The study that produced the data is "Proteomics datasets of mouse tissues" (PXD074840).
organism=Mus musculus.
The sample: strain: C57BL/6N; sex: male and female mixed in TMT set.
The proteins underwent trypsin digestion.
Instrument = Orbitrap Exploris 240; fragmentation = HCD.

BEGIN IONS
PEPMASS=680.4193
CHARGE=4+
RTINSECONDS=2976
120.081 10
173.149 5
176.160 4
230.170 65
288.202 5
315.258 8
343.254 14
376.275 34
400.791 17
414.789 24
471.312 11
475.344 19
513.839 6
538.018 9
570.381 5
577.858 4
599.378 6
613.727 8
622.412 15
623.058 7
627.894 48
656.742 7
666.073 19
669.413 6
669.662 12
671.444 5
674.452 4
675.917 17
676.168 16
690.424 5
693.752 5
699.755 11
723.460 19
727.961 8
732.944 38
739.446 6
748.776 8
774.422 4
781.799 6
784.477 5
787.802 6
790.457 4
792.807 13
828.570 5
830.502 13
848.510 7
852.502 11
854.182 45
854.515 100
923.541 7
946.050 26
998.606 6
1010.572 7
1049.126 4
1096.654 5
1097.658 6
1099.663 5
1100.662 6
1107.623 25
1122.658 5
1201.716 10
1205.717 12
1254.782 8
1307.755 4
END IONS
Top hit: [TMT6plex]-IQK[TMT6plex]PTLDK[TMT6plex]PSAETFVK[TMT6plex] [0.99]
Molecular formula: C114[13C]16H216N24[15N]4O33 | Calculated mass: 2717.6503 Da | Mass error: -0.8 ppm | Explained intensity: 63% | Backbone bonds with an ion: 14 of 15 | Protein: Very-long-chain 3-oxoacyl-CoA reductase (Hsd17b12, O70503) | Location: 242-257
Labelled peaks:
120.081: F immonium
230.170: cleaved tag
315.258: a1
343.254: b1
376.275: y1
414.789: b3++
471.312: b2
475.344: y2
513.839: b5++
538.018: b8+++
570.381: b6++
599.378: b10+++
622.412: y3
623.058: b11+++
627.894: b7++
666.073: b12+++
675.917: prec-H2O++++
676.168: prec-NH3++++
699.755: b13+++
723.460: y4
732.944: y9++
748.776: b14+++
781.799: b15+++
784.477: int PTLDK[TMT6plex]
790.457: y10++
792.807: y15+++
828.570: b3
852.502: y5
923.541: y6
946.050: y13++
998.606: b12++
1010.572: y7
1049.126: b13++
1107.623: y8
1122.658: b14++
1254.782: b7